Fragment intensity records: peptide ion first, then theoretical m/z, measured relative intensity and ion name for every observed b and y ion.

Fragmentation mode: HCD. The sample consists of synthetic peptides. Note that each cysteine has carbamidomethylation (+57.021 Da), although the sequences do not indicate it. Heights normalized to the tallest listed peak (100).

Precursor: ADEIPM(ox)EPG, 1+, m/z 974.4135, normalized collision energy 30
173.092 7 y2
187.071 12 b2
302.135 10 y3
316.114 23 b3
429.198 3 b4
449.170 4 y4
546.223 100 y5
659.307 3 y6
802.329 5 b7

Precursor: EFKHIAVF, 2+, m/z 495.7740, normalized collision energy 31
166.086 100 y1
265.155 26 y2
277.118 9 b2
328.182 6 b5^2
363.700 8 b6^2
413.235 4 b7^2
431.253 2 y7^2
542.272 10 b4
655.356 7 b5
714.430 4 y6
726.393 29 b6
825.462 6 b7

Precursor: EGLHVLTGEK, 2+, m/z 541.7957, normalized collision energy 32
147.113 100 y1
187.071 24 b2
276.155 17 y2
333.177 11 y3
392.222 77 y7^2
434.225 13 y4
437.214 47 b4
448.764 8 y8^2
477.274 13 y9^2
536.283 37 b5
547.309 15 y5
646.377 20 y6
649.367 30 b6
783.436 10 y7
807.436 5 b8
936.479 10 b9

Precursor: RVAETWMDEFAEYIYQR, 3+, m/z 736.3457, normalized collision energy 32
175.119 35 y1
303.178 19 y2
327.214 3 b3
371.698 2 y5^2
372.195 7 b6^2
437.716 3 b7^2
456.257 15 b4
466.241 75 y3
495.229 9 b8^2
557.304 28 b5
559.750 13 b9^2
579.325 52 y4
633.285 5 b10^2
668.803 5 b11^2
742.388 83 y5
743.383 100 b6
871.431 73 y6
874.424 33 b7
942.468 75 y7
989.451 49 b8
1089.536 24 y8
1118.494 81 b9
1218.579 8 y9
1265.562 13 b10
1333.606 10 y10
1336.599 8 b11
1464.646 2 y11
1465.642 20 b12
1628.705 4 b13

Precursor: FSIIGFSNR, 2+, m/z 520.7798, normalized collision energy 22
235.108 20 b2
289.162 2 y2
347.188 3 y6^2
348.192 30 b3
376.194 9 y3
403.730 17 y7^2
447.246 1 y8^2
461.276 17 b4
518.297 3 b5
523.262 16 y4
580.284 100 y5
693.368 51 y6
806.452 14 y7
893.484 6 y8